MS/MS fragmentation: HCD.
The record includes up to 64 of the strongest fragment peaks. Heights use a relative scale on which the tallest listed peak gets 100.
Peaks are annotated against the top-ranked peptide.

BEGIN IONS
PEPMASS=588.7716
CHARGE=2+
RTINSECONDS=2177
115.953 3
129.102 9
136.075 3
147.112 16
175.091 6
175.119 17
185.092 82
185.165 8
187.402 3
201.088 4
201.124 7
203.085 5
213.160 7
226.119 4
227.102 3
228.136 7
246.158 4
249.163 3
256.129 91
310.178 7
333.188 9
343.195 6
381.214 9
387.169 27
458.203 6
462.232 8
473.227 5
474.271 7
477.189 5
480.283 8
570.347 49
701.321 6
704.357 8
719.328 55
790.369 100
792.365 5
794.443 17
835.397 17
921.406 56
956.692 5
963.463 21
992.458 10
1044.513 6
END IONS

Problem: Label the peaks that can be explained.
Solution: 175.119 y1 +R, 246.158 y2 +A, 333.188 y3 +S, 462.232 y4 +E, 719.328 y6 +EQ, 790.369 y7 +A, 921.406 y8 +M, 185.092 b2 +[+42.0106]-AA, 256.129 b3 +A, 387.169 b4 +M, 458.203 b5 +A, 701.321 y6-18, 228.136 a3, 175.091 int. AM-28, 201.088 int. AE, 203.085 int. AM

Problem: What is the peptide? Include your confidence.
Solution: {"[+42.0106]-AAAMAEQESAR": "near certain"}